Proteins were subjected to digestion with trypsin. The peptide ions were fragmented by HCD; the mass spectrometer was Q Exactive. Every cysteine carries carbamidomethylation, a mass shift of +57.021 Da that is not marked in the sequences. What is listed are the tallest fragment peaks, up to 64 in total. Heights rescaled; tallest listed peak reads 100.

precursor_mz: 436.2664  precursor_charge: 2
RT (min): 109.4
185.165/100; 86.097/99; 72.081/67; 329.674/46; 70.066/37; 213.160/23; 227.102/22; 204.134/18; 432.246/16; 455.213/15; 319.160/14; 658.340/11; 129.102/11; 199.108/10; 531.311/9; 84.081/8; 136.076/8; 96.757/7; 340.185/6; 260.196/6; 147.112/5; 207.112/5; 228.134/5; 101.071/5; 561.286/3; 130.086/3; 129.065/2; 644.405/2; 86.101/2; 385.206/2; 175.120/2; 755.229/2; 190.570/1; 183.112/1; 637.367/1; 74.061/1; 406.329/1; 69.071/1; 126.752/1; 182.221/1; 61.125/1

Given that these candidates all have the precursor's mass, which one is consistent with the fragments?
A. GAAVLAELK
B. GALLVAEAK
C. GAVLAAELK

Option C: GAVLAAELK.

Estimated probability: 98%
Fragment matches: 86.097 imm. L/I, 72.081 imm. V, 129.102 y1-H2O, 531.311 y5, 84.081 imm. K-NH3, 260.196 y2, 147.112 y1, 228.134 b3, 101.071 a2, 130.086 y1-NH3, 129.065 b2, 385.206 LAAE internal